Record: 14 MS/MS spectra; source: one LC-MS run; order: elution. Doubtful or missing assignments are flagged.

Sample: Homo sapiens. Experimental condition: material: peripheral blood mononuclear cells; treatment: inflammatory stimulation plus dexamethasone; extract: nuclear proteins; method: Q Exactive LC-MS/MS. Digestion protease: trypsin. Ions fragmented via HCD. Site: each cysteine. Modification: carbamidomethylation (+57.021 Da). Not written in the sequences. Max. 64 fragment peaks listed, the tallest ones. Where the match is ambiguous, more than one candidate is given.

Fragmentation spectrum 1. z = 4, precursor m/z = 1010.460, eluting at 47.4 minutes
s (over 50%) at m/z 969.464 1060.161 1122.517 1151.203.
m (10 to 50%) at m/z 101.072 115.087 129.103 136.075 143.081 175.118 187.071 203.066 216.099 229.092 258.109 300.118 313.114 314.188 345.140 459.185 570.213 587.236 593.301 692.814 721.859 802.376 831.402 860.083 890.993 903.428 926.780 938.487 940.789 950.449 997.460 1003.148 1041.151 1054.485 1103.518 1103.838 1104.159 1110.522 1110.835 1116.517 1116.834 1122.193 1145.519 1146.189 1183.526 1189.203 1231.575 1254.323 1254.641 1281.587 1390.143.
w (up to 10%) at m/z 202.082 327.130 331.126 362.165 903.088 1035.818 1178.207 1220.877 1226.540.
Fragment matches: 175.118 -> y1, 314.188 -> y5²⁺, 593.301 -> y11²⁺, 860.083 -> y23³⁺, 903.088 -> y24³⁺, 926.780 -> y25³⁺, 950.449 -> y26³⁺, 969.464 -> y27³⁺, 1003.148 -> y28³⁺, 1041.151 -> y29³⁺, 1060.161 -> y30³⁺, 1122.193 -> y32³⁺, 1151.203 -> y33³⁺, 1189.203 -> y34³⁺, 143.081 -> b2, 258.109 -> b3, 345.140 -> b4, 587.236 -> b6, 327.130 -> b4-H2O, 570.213 -> b6-NH3, 115.087 -> a2, 187.071 -> internal AD, 202.082 -> internal NS, 203.066 -> internal DS, 216.099 -> internal SQ, 313.114 -> internal DSQ-H2O, 331.126 -> internal DSQ, 101.072 -> imm. Q, 903.428 -> y24³⁺ 13C, 1122.517 -> y32³⁺ 13C
Hits:
1. AADSQNSGEGNTGAAESSFSQEVSREQQPSSASERQAPR isolated at M+1 (75%)
2. AADSQNSGEGNTGAAESSFSQEVSREQQ[Deamidated]PSSASERQAPR (5%)
3. AADSQNSGEGNTGAAESSFSQEVSREQ[Deamidated]QPSSASERQAPR (5%)
4. another sequence or form (15%)
Protein: Nucleoprotein TPR (TPR, P12270)

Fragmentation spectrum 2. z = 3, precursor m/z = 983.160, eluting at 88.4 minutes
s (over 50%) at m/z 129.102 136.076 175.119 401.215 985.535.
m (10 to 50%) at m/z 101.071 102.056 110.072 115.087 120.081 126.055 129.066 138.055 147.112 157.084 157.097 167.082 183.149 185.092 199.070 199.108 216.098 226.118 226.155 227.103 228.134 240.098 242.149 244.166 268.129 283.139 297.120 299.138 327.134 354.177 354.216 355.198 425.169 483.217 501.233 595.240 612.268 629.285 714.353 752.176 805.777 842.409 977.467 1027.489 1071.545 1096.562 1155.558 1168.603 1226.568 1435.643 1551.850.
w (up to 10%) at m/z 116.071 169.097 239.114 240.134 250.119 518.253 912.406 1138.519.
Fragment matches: 147.112 -> y1, 244.166 -> y2, 985.535 -> y9, 425.169 -> b4, 129.102 -> y1-H2O, 226.155 -> y2-H2O, 354.216 -> y3-H2O, 355.198 -> y3-NH3, 1096.562 -> y10-NH3, 595.240 -> b6-H2O, 185.092 -> a2, 977.467 -> precursor-NH3³⁺, 101.071 -> imm. Q, 102.056 -> imm. E
Hits:
1. [Gln->pyro-Glu]-QTDPSTPQQESSKPLGGIQPSSQTIQPK (60%)
2. another sequence or form (40%)

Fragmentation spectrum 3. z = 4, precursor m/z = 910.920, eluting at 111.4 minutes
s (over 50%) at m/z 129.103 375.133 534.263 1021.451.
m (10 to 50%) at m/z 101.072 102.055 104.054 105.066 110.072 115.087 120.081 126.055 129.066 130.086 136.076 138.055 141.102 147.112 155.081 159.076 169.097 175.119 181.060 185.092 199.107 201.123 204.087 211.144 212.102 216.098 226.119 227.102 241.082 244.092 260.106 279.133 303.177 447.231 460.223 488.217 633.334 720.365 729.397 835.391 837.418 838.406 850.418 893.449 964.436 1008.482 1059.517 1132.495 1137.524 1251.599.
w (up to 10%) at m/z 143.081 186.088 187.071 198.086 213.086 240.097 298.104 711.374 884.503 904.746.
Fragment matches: 175.119 -> y1, 303.177 -> y2, 447.231 -> y4, 534.263 -> y5, 633.334 -> y6, 720.365 -> y7, 835.391 -> y8, 964.436 -> y9, 1021.451 -> y10, 260.106 -> b2, 375.133 -> b3, 488.217 -> b4, 729.397 -> b6, 837.418 -> b15²⁺, 1132.495 -> y11-NH3, 460.223 -> a4, 159.076 -> internal GT, 186.088 -> internal QG, 187.071 -> internal EG, 198.086 -> internal SQ-H2O, 201.123 -> internal LS, 211.144 -> internal LP, 216.098 -> internal SQ, 244.092 -> internal QD, 101.072 -> imm. Q, 102.055 -> imm. E, 104.054 -> imm. M
Hits:
1. MQDIKLPLSKGTMDDISQ[Deamidated]EEGSSQGEDSVSGSQR (55%)
2. MQDIKLPLSKGTMDDISQEEGSSQ[Deamidated]GEDSVSGSQR (25%)
3. MQDIKLPLSKGTMDDISQEEGSSQGEDSVSGSQR isolated at M+1 (10%)
Protein: Structural maintenance of chromosomes protein 1A (SMC1A, Q14683)

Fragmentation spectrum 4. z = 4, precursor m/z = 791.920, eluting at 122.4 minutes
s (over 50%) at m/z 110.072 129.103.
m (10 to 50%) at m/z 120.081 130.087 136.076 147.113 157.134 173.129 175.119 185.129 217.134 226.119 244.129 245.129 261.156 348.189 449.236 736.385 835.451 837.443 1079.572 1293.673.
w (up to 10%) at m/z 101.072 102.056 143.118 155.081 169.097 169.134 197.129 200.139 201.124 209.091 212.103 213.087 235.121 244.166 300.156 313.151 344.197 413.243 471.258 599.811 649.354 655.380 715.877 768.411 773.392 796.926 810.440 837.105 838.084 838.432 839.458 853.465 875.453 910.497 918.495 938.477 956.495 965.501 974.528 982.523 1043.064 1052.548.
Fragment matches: 147.113 -> y1, 261.156 -> y2, 348.189 -> y3, 449.236 -> y4, 649.354 -> y6, 736.385 -> y7, 835.451 -> y8, 1079.572 -> y10, 837.105 -> y23³⁺, 185.129 -> b2, 413.243 -> b4, 655.380 -> b6, 982.523 -> b9, 796.926 -> b15²⁺, 853.465 -> b16²⁺, 974.528 -> b18²⁺, 1043.064 -> b19²⁺, 129.103 -> y1-H2O, 130.087 -> y1-NH3, 244.129 -> y2-NH3, 599.811 -> y11-H2O²⁺, 956.495 -> y18-NH3²⁺, 965.501 -> b9-NH3, 157.134 -> a2, 173.129 -> internal SI-CO, 201.124 -> internal SI, 212.103 -> internal NP, 217.134 -> internal PF-CO, 235.121 -> internal HP, 245.129 -> internal PF, 300.156 -> internal ALD, 344.197 -> internal PFV, 471.258 -> internal LDKN, 101.072 -> imm. Q, 102.056 -> imm. E, 110.072 -> imm. H, 120.081 -> imm. F, 837.443 -> y23³⁺ 13C
Hits:
1. IALDKNPETRPSAAQLLEHPFVSSITSNK isolated at M+1 (90%)
Matched intensity: 75%
Protein: Serine/threonine-protein kinase 10 (STK10, O94804)

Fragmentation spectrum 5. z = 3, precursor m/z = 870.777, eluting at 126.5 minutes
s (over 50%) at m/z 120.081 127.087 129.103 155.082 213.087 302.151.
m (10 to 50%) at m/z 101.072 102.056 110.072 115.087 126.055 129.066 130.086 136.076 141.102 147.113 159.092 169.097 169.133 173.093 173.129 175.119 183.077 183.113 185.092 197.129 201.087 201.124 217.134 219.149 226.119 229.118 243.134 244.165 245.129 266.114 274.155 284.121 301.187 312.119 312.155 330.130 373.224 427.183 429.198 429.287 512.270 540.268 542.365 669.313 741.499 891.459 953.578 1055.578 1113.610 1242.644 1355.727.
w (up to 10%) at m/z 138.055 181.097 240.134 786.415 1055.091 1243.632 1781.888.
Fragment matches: 147.113 -> y1, 244.165 -> y2, 301.187 -> y3, 429.287 -> y4, 542.365 -> y5, 741.499 -> y7, 953.578 -> y9, 1113.610 -> y10, 1242.644 -> y11, 1355.727 -> y12, 891.459 -> y16²⁺, 155.082 -> b2, 302.151 -> b3, 129.103 -> y1-H2O, 130.086 -> y1-NH3, 127.087 -> a2, 274.155 -> a3, 312.119 -> internal EAE-H2O, 312.155 -> internal VPD, 330.130 -> internal EAE, 427.183 -> internal PDVD, 429.198 -> internal VEAE, 540.268 -> internal PDVDL, 669.313 -> internal PDVDLE, 102.056 -> imm. E, 120.081 -> imm. F
Hits:
1. GPFVEAEVPDVDLECPDAKLKGPK (99%)
Matched intensity: 56%
Protein: Neuroblast differentiation-associated protein AHNAK (AHNAK, Q09666)

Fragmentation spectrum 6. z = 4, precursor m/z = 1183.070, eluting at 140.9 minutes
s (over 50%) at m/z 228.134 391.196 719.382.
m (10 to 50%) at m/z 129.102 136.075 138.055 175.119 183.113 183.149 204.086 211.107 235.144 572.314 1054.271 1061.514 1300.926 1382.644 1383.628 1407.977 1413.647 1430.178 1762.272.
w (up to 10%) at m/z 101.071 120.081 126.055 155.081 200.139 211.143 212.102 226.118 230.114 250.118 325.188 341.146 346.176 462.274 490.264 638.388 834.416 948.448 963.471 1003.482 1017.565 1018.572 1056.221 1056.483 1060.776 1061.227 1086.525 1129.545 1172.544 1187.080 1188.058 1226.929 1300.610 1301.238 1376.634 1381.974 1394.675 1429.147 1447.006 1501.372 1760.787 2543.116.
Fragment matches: 175.119 -> y1, 572.314 -> y5, 719.382 -> y6, 834.416 -> y7, 948.448 -> y8, 1429.147 -> y24²⁺, 1300.610 -> y32³⁺, 1413.647 -> y35³⁺, 228.134 -> b2, 391.196 -> b3, 490.264 -> b4, 211.107 -> b2-NH3, 200.139 -> a2, 183.149 -> internal PL-CO, 211.143 -> internal PL, 212.102 -> internal QT-H2O, 226.118 -> internal PQ, 230.114 -> internal QT, 101.071 -> imm. Q, 120.081 -> imm. F, 136.075 -> imm. Y
Hits:
1. LNYVPLEKQEEERQDGGQNESFKRYEEELEINDFPQTAR isolated at M+1 (90%)
Matched intensity: 54%
Protein: Probable ATP-dependent RNA helicase DDX46 (DDX46, Q7L014)

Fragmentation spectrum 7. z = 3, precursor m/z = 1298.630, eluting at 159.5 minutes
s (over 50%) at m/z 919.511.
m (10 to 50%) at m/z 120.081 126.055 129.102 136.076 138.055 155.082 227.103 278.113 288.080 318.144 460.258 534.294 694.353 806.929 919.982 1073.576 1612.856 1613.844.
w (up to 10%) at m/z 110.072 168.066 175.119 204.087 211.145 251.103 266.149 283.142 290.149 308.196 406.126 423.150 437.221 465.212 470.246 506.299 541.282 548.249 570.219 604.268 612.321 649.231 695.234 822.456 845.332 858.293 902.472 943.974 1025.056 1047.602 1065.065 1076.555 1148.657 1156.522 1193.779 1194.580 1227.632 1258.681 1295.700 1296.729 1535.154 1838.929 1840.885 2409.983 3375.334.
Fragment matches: 175.119 -> y1, 470.246 -> y4, 541.282 -> y5, 612.321 -> y6, 822.456 -> y8, 919.511 -> y9, 460.258 -> y9²⁺, 1047.602 -> y10, 1148.657 -> y11, 1612.856 -> y15, 806.929 -> y15²⁺, 919.982 -> y17²⁺, 1025.056 -> y19²⁺, 1073.576 -> y20²⁺, 288.080 -> b3, 902.472 -> y9-NH3, 1065.065 -> y20-NH3²⁺, 695.234 -> b6-NH3, 858.293 -> b7-NH3, 155.082 -> internal PG, 211.145 -> internal PL, 227.103 -> internal PE, 278.113 -> internal NY, 308.196 -> internal PPL, 318.144 -> internal PGY, 465.212 -> internal PGYF, 534.294 -> internal PPLPE, 694.353 -> internal PGYFTK, 110.072 -> imm. H, 120.081 -> imm. F, 136.076 -> imm. Y
Hits:
1. GDDYFNYNVQQTSTNPPLPEPGYFTKPPIAAHASR isolated at M+1 (80%)
2. another sequence or form (20%)

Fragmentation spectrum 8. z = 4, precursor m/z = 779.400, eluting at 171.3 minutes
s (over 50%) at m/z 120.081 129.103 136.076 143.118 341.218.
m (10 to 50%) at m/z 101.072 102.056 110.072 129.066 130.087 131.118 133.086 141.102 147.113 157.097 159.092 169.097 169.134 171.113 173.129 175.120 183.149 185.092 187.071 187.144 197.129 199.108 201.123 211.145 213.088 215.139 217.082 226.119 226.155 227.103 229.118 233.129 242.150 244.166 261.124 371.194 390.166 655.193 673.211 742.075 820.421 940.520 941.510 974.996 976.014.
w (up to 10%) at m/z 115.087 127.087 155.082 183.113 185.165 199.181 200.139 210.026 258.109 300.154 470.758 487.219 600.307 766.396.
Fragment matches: 147.113 -> y1, 244.166 -> y2, 341.218 -> y3, 940.520 -> y8, 470.758 -> y8²⁺, 171.113 -> b2, 129.103 -> y1-H2O, 130.087 -> y1-NH3, 226.155 -> y2-H2O, 143.118 -> a2, 371.194 -> internal LQE, 390.166 -> internal EPY, 487.219 -> internal PEPY, 600.307 -> internal PYEPI, 101.072 -> imm. Q, 102.056 -> imm. E, 110.072 -> imm. H, 120.081 -> imm. F, 136.076 -> imm. Y
Hits:
1. GILQELFLNKESPHEPDPEPYEPIPPK isolated at M+1 (30%)
2. GILQELFLN[Deamidated]KESPHEPDPEPYEPIPPK (20%)
3. GILQ[Deamidated]ELFLNKESPHEPDPEPYEPIPPK (10%)
4. another sequence or form (40%)

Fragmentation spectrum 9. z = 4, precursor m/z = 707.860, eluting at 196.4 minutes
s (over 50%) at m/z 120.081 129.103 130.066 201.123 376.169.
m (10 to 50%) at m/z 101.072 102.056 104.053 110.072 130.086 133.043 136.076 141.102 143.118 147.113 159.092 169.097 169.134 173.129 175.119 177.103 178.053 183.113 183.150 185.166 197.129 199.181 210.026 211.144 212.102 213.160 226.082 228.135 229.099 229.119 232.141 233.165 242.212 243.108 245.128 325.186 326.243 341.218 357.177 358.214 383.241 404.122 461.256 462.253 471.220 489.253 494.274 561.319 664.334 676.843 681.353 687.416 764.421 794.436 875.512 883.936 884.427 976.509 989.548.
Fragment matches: 147.113 -> y1, 383.241 -> y3, 875.512 -> y8, 989.548 -> y9, 229.119 -> b2, 357.177 -> b3, 471.220 -> b4, 681.353 -> b6, 794.436 -> b7, 129.103 -> y1-H2O, 130.086 -> y1-NH3, 494.274 -> y4-NH3, 664.334 -> b6-NH3, 201.123 -> a2, 325.186 -> internal NPI, 326.243 -> internal IIV, 341.218 -> internal IVQ, 404.122 -> internal CDQ, 561.319 -> internal PVQHV, 101.072 -> imm. Q, 110.072 -> imm. H, 133.043 -> imm. C(cam), 159.092 -> imm. W
Hits:
1. DLQNPIIVQLCDQWDNPAPVQHVK isolated at M+1 (85%)
2. another sequence or form (15%)
Matched intensity: 35%
Protein: Structural maintenance of chromosomes flexible hinge domain-containing protein 1 (SMCHD1, A6NHR9)

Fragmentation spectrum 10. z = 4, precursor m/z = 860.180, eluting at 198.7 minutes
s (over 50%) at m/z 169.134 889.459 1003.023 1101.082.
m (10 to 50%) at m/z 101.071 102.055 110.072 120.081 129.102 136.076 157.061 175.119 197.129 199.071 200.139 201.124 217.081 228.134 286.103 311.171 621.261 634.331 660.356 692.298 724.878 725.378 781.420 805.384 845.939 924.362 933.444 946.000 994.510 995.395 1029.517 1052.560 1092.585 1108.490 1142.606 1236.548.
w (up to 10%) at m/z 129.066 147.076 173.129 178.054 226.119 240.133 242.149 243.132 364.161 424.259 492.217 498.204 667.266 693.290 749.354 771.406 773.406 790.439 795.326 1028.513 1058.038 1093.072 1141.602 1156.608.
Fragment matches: 175.119 -> y1, 634.331 -> y5, 790.439 -> y6, 660.356 -> y11²⁺, 724.878 -> y12²⁺, 781.420 -> y13²⁺, 845.939 -> y14²⁺, 889.459 -> y15²⁺, 946.000 -> y16²⁺, 1003.023 -> y17²⁺, 1052.560 -> y18²⁺, 1101.082 -> y19²⁺, 667.266 -> b6, 795.326 -> b7, 924.362 -> b8, 498.204 -> b9²⁺, 1108.490 -> b10, 1236.548 -> b11, 773.406 -> y6-NH3, 994.510 -> y17-NH3²⁺, 157.061 -> b2-H2O, 286.103 -> b3-H2O, 147.076 -> a2, 169.134 -> internal PV-CO, 173.129 -> internal LS-CO, 197.129 -> internal PV, 199.071 -> internal SE-H2O, 200.139 -> internal NL-CO, 201.124 -> internal LS, 217.081 -> internal SE, 226.119 -> internal QP, 228.134 -> internal NL, 242.149 -> internal LQ, 243.132 -> internal EL, 311.171 -> internal PVN, 364.161 -> internal PEH, 492.217 -> internal PEHQ, 621.261 -> internal PEHQE, 692.298 -> internal PEHQEA, 101.071 -> imm. Q, 102.055 -> imm. E, 110.072 -> imm. H, 120.081 -> imm. F, 725.378 -> y12²⁺ 13C
Hits:
1. SSEPEHQEALQPVNLSELESIVTERPQFSR isolated at M+1 (90%)
Matched intensity: 79%
Protein: Nesprin-2 (SYNE2, Q8WXH0)

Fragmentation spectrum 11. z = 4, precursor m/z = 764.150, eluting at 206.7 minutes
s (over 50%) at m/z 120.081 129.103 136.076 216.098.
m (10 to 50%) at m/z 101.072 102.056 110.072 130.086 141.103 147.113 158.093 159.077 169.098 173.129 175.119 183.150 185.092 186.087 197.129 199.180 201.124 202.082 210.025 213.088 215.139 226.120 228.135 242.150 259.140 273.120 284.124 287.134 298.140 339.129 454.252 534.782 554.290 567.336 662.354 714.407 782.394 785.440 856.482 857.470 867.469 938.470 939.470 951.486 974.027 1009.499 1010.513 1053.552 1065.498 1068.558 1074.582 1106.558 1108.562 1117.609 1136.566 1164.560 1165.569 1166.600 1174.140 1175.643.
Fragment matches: 175.119 -> y1, 454.252 -> y4, 567.336 -> y5, 714.407 -> y6, 785.440 -> y7, 856.482 -> y8, 1068.558 -> y10, 534.782 -> y10²⁺, 867.469 -> y16²⁺, 974.027 -> y18²⁺, 1117.609 -> y21²⁺, 1174.140 -> y22²⁺, 159.077 -> b2, 216.098 -> b3, 287.134 -> b4, 158.093 -> y1-NH3, 259.140 -> a4, 186.087 -> internal GGA, 284.124 -> internal PGE, 102.056 -> imm. E, 110.072 -> imm. H, 120.081 -> imm. F
Hits:
1. TGGAFSN[Deamidated]ALSSLNVLRPGEIPDAAFIHAAR (85%)
2. another sequence or form (15%)
Matched intensity: 41%
Protein: PAX3- and PAX7-binding protein 1 (PAXBP1, Q9Y5B6)

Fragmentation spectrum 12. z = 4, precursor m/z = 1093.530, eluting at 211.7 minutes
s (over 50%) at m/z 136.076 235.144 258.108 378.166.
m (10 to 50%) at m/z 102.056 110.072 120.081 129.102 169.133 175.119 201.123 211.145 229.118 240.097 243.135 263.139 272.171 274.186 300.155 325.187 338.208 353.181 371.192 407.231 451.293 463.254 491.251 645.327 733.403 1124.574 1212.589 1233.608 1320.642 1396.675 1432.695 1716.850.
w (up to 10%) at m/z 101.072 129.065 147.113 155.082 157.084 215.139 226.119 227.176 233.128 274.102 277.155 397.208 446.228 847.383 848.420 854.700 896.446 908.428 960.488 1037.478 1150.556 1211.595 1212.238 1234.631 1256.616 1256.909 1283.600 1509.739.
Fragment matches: 175.119 -> y1, 272.171 -> y2, 733.403 -> y6, 848.420 -> y7, 1124.574 -> y9, 1211.595 -> y10, 1396.675 -> y12, 263.139 -> b2, 378.166 -> b3, 491.251 -> b4, 1283.600 -> b23-H2O²⁺, 235.144 -> a2, 463.254 -> a4, 102.056 -> imm. E, 120.081 -> imm. F, 136.076 -> imm. Y, 1212.589 -> y10 13C
Hits:
1. YVDILPYDYNRVELSEINGDAGSNYINASYIDGFKEPR isolated at M+1 (80%)
2. YVDILPYDYNRVELSEIN[Deamidated]GDAGSNYINASYIDGFKEPR (5%)
3. another sequence or form (15%)
Protein: Receptor-type tyrosine-protein phosphatase C (PTPRC, P08575)

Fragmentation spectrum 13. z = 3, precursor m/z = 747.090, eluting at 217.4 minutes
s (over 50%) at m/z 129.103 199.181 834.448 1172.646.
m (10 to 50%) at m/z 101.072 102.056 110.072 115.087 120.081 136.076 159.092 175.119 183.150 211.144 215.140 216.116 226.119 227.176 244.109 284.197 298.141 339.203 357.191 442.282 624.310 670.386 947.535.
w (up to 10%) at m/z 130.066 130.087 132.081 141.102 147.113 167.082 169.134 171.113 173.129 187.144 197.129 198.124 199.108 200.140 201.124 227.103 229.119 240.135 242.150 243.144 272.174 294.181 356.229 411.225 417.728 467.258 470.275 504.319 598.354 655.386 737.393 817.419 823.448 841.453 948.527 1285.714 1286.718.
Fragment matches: 175.119 -> y1, 624.310 -> y5, 737.393 -> y6, 834.448 -> y7, 417.728 -> y7²⁺, 947.535 -> y8, 1172.646 -> y10, 1285.714 -> y11, 227.176 -> b2, 284.197 -> b3, 470.275 -> b4, 817.419 -> y7-NH3, 199.181 -> a2, 442.282 -> a4, 171.113 -> internal LG, 183.150 -> internal LP-CO, 187.144 -> internal IT-CO, 197.129 -> internal IT-H2O, 198.124 -> internal PQ-CO, 211.144 -> internal LP, 215.140 -> internal IT, 226.119 -> internal PQ, 242.150 -> internal IQ, 244.109 -> internal GW, 339.203 -> internal LPQ, 357.191 -> internal LGW, 101.072 -> imm. Q, 120.081 -> imm. F, 159.092 -> imm. W, 1286.718 -> y11 13C
Hits:
1. LLGWIQN[Deamidated]KLPQLPITNFSR (55%)
2. LLGWIQ[Deamidated]NKLPQLPITNFSR (40%)
The site of the modification is ambiguous.
Protein: Filamin-A (FLNA, P21333)

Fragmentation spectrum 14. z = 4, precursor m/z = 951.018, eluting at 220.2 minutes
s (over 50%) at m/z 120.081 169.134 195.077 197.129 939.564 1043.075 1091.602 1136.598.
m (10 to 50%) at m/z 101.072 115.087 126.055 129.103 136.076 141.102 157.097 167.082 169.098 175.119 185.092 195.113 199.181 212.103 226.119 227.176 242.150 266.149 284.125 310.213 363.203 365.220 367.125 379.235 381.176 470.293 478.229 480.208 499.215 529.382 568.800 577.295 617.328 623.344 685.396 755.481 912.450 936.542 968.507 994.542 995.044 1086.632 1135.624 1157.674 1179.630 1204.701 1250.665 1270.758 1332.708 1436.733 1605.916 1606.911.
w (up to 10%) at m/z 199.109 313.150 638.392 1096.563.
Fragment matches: 175.119 -> y1, 529.382 -> y4, 755.481 -> y6, 939.564 -> y8, 1086.632 -> y9, 1157.674 -> y10, 1270.758 -> y11, 1605.916 -> y14, 994.542 -> y18²⁺, 1043.075 -> y19²⁺, 1091.602 -> y20²⁺, 470.293 -> b4, 968.507 -> b9, 1136.598 -> b11, 568.800 -> b11²⁺, 617.328 -> b12²⁺, 1332.708 -> b13, 169.134 -> b3-H2O²⁺, 141.102 -> internal PA-CO, 157.097 -> internal SP-CO, 167.082 -> internal SP-H2O, 169.098 -> internal PA, 185.092 -> internal SP, 195.113 -> internal PP, 197.129 -> internal PV, 199.181 -> internal IL-CO, 212.103 -> internal PN, 227.176 -> internal IL, 266.149 -> internal PAP, 284.125 -> internal GEP, 310.213 -> internal PVL, 313.150 -> internal PNT, 363.203 -> internal PPPA, 365.220 -> internal PAPV, 381.176 -> internal PPAD, 478.229 -> internal PPPAD, 499.215 -> internal PNTGE, 577.295 -> internal PPPADV, 120.081 -> imm. F, 995.044 -> y18²⁺ 13C, 1606.911 -> y14 13C
Hits:
1. KILDPNTGEPAPVLSSPPPADVSTFLAFPSPEKLLR (90%)
Matched intensity: 74%
Protein: Ran GTPase-activating protein 1 (RANGAP1, P46060)